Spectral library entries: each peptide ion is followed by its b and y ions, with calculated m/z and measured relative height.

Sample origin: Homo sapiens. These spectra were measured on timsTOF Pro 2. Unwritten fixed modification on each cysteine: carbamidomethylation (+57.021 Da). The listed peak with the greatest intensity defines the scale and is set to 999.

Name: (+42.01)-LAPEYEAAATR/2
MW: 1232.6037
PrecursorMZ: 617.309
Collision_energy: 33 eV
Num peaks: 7
347.204 999 y3
418.241 137 y4
489.278 712 y5
618.321 687 y6
781.384 587 y7
910.427 287 y8
1007.479 849 y9

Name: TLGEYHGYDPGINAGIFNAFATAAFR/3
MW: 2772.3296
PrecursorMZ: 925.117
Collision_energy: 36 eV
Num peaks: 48
322.187 772 y2
393.224 475 y3
464.262 772 y4
484.751 673 y9^2
558.285 237 y10^2
564.266 228 b5
565.309 504 y5
567.249 455 b10^2
595.759 613 b11^2
614.827 752 y11^2
636.346 475 y6
643.338 297 y12^2
652.301 287 b12^2
678.857 336 y13^2
701.325 366 b6
709.323 119 b13^2
735.878 396 y14^2
744.841 504 b14^2
773.352 603 b15^2
783.415 999 y7
829.894 623 b16^2
854.452 445 y8
869.457 228 y17^2
903.428 247 b17^2
921.410 109 b8
926.971 386 y18^2
960.450 554 b18^2
968.495 366 y9
995.968 366 b19^2
1008.502 455 y19^2
1036.437 297 b9
1069.503 445 b20^2
1105.021 237 b21^2
1105.542 465 y21^2
1115.563 574 y10
1155.545 386 b22^2
1190.511 99 b11
1191.063 228 b23^2
1226.582 237 b24^2
1228.647 198 y11
1285.669 761 y12
1303.595 613 b12
1356.706 247 y13
1417.638 495 b13
1470.749 366 y14
1488.675 415 b14
1545.697 257 b15
1658.781 99 b16

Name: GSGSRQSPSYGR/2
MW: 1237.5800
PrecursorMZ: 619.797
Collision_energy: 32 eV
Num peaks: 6
445.215 442 b5
579.289 461 y5
666.321 423 y6
794.379 596 y7
1007.454 211 b10
1094.534 999 y10

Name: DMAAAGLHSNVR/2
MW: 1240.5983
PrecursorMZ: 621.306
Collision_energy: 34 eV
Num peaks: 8
247.075 483 b2
318.112 433 b3
475.262 999 y4
612.321 833 y5
782.427 583 y7
853.464 216 y8
924.501 383 y9
995.538 799 y10